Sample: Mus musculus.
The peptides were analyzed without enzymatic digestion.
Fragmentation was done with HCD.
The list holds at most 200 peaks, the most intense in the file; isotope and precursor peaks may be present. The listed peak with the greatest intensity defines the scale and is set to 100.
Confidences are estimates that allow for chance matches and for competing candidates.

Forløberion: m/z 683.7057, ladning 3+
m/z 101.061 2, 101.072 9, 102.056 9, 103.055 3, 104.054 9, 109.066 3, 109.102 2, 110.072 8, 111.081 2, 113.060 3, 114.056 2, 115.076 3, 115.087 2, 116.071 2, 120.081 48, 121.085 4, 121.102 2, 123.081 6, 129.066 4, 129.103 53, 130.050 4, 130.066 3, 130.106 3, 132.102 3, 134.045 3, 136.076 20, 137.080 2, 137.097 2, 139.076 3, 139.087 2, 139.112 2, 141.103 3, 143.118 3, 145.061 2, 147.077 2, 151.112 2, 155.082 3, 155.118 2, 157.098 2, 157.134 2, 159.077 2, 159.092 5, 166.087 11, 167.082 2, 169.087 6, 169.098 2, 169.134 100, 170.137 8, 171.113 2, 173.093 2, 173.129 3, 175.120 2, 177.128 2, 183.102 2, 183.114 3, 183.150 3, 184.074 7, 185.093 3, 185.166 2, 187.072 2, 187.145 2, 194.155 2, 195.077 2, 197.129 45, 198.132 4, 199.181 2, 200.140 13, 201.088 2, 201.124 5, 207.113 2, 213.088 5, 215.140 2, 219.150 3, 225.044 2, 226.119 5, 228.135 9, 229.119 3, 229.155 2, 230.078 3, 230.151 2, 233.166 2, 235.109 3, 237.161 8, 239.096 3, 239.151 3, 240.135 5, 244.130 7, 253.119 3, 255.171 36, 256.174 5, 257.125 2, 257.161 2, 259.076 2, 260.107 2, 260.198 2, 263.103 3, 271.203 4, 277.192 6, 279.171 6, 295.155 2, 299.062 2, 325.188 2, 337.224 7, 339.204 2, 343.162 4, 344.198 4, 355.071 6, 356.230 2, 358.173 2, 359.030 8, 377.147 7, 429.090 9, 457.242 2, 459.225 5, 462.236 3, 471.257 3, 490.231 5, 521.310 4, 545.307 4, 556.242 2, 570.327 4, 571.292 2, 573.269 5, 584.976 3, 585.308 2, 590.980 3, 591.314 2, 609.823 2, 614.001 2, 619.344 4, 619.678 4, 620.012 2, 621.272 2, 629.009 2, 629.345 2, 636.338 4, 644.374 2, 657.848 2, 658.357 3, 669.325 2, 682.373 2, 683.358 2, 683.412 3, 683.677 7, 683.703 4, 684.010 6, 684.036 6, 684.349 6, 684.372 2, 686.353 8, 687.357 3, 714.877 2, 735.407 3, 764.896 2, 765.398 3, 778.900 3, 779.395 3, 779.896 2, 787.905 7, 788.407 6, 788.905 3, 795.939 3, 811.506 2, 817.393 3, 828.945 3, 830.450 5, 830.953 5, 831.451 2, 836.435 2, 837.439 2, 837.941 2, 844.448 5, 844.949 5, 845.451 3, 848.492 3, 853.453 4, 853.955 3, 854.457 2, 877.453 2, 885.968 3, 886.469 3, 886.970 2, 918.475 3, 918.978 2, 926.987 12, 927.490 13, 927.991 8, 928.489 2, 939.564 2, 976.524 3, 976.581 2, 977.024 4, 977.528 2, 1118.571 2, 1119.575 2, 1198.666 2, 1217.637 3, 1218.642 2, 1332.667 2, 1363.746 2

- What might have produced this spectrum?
  PVFDNLMQQKLVDKNIF (0.99)

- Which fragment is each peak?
  - imm. Q, 101.07
- imm. M, 104.05
- imm. F, 120.08
- imm. F M+1, 121.09
- y(1), 166.09
- a(2), 169.13
- a(2) M+1, 170.14
- b(2), 197.13
- b(2) M+1, 198.13
- int(NL-28), 200.14
- int(NL), 228.14
- int(DN), 230.08
- int(FD-28), 235.11
- int(DK), 244.13
- int(QQ), 257.13
- int(QK), 257.16
- int(MQ), 260.11
- int(FD), 263.10
- y(2), 279.17
- int(DNL), 343.16
- b(3), 344.20
- int(KNI), 356.23
- int(DKN), 358.17
- int(FDN), 377.15
- int(VDKN), 457.24
- b(4), 459.23
- int(DKNI), 471.26
- int(FDNL), 490.23
- y(4), 521.31
- b(5)-17, 556.24
- b(5), 573.27
- y(5), 636.34
- b(11)^2+, 657.85
- a(6), 658.36
- b(6)-17, 669.33
- parent^3+, 683.70
- parent^3+ M+1, 684.04
- parent^3+ M+2, 684.37
- b(6), 686.35
- b(6) M+1, 687.36
- y(6), 735.41
- b(13)^2+, 764.90
- b(13)^2+ M+1, 765.40
- y(13)^2+, 795.94
- b(7), 817.39
- b(14)^2+, 828.95
- y(14)-18^2+, 844.45
- y(14)-18^2+ M+1, 844.95
- y(14)-18^2+ M+2, 845.45
- y(7), 848.49
- y(14)^2+, 853.45
- y(14)^2+ M+1, 853.96
- y(14)^2+ M+2, 854.46
- b(15)-17^2+, 877.45
- b(15)^2+, 885.97
- b(15)^2+ M+1, 886.47
- b(15)^2+ M+2, 886.97
- y(15)-17^2+, 918.48
- y(15)-17^2+ M+1, 918.98
- y(15)^2+, 926.99
- y(15)^2+ M+1, 927.49
- y(15)^2+ M+2, 927.99
- y(15)^2+ M+3, 928.49
- y(16)^2+, 976.52
- y(8), 976.58
- y(16)^2+ M+1, 977.02
- y(16)^2+ M+2, 977.53
- y(11), 1363.75

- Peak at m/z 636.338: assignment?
  mz=636.338; ion=y(5); description=the last 5 residues (DKNIF), charge 1+